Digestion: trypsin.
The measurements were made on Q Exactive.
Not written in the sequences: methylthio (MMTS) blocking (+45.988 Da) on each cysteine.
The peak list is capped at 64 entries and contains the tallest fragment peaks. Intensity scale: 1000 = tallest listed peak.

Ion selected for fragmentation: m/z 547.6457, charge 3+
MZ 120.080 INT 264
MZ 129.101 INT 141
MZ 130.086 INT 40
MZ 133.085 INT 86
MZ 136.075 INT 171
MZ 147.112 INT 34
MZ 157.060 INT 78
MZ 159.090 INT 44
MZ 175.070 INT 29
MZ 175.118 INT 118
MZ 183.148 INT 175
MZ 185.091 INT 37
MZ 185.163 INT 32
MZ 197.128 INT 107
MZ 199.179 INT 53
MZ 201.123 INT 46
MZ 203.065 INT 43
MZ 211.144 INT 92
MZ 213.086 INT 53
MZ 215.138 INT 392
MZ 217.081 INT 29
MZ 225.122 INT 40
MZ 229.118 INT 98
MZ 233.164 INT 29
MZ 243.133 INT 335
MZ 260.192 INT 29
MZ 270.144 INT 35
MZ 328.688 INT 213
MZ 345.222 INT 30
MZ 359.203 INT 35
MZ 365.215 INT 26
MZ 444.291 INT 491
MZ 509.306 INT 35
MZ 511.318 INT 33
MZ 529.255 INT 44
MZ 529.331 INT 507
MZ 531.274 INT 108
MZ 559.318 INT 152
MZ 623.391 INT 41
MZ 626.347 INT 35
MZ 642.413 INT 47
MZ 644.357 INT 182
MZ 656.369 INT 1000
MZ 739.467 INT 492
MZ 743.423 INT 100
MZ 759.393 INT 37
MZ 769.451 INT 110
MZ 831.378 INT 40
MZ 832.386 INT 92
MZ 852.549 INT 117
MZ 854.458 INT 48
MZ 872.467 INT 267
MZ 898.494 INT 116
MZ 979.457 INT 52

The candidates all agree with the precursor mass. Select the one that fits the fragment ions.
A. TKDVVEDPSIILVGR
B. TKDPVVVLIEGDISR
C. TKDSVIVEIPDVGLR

Answer: C (TKDSVIVEIPDVGLR). The matched b and y ions number 2 for A, 1 for B and 12 for C.

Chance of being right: 0.99
Matched peaks: 175.118: y1 | 345.222: y3 | 444.291: y4 | 559.318: y5 | 656.369: y6 | 328.688: y6 2+ | 769.451: y7 | 898.494: y8 | 531.274: b5 | 644.357: b6 | 743.423: b7 | 872.467: b8 | 626.347: b6-H2O | 854.458: b8-H2O | 175.070: int DS-CO | 183.148: int IP-CO | 185.091: int PD-CO | 201.123: int VE-CO | 203.065: int DS | 211.144: int IP | 213.086: int PD | 215.138: int EI-CO | 225.122: int EI-H2O | 229.118: int VE | 243.133: int EI